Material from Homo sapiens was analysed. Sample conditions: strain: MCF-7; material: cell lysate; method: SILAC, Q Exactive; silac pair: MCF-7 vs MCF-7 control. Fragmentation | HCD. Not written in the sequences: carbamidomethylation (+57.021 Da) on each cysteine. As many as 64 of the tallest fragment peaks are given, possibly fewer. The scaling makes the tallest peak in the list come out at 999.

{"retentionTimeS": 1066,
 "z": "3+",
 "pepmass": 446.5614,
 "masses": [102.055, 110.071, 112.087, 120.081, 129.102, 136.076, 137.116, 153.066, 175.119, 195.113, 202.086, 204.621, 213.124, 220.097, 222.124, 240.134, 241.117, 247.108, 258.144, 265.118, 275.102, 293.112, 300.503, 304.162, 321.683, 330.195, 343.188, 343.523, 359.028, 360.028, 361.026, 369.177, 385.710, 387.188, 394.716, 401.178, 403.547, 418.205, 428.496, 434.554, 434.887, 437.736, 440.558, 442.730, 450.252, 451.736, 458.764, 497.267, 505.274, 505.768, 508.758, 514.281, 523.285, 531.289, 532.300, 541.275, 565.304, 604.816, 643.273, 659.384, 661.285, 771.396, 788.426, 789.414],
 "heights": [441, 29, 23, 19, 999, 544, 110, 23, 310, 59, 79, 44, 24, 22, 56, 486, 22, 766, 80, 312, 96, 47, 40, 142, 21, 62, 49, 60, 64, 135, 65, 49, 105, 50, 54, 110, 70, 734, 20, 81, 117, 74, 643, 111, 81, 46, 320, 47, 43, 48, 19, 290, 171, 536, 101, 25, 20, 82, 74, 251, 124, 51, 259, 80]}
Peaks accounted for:
* 102.06 = a1
* 112.09 = imm(R-17)
* 136.08 = imm(Y)
* 175.12 = y1
* 240.13 = int EK-18
* 258.14 = int EK
* 265.12 = a2
* 275.10 = b2-18
* 293.11 = b2
* 304.16 = y2
* 321.68 = y5-17^2
* 330.20 = y5^2
* 369.18 = int EKE-18
* 385.71 = y6-18^2
* 387.19 = int EKE
* 394.72 = y6^2
* 401.18 = y3-17
* 403.55 = y9^3
* 418.21 = y3
* 440.56 = parent-18^3
* 450.25 = y7-17^2
* 451.74 = b7-18^2
* 458.76 = y7^2
* 508.76 = b8-18^2
* 514.28 = y8-18^2
* 523.29 = y8^2
* 531.29 = y4
* 604.82 = y9^2
* 659.38 = y5
* 661.29 = b5-18
* 771.40 = y6-17
* 788.43 = y6
Sequence: EYEKEKLNER (99%)
Mods: none
Mass error: +0.1 ppm
Share of listed intensity explained: 65%
Protein's organism: Homo sapiens
Measured neutral mass: 1336.662 Da